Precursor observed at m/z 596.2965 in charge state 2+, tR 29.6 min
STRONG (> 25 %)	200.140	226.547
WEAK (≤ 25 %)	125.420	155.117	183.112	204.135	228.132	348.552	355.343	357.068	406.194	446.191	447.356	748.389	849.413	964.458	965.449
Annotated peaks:
a2: 200.140
y2: 204.135
b2: 228.132
y4: 406.194
internal DTTQ: 446.191
y7: 748.389
y9: 964.458
Candidate: NLDTTQLSDGK
Match probability: 90%
PTMs: none
Monoisotopic mass: 1190.5779 Da
Error: +0.5 ppm
Intensity explained: 42%
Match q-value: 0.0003
Organism: Fervidobacterium pennivorans
Order not fixed by the main ion series: N1-L2, D3-T4, T5-L7, S8-D9, G10-K11

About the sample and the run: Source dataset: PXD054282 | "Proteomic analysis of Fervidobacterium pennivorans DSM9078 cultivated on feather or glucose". Species: Fervidobacterium pennivorans DSM 9078. Experimental condition: strain: DSM 9078; genome: CP003260. The peptides come from proteins digested with trypsin. Run on Orbitrap Exploris 480.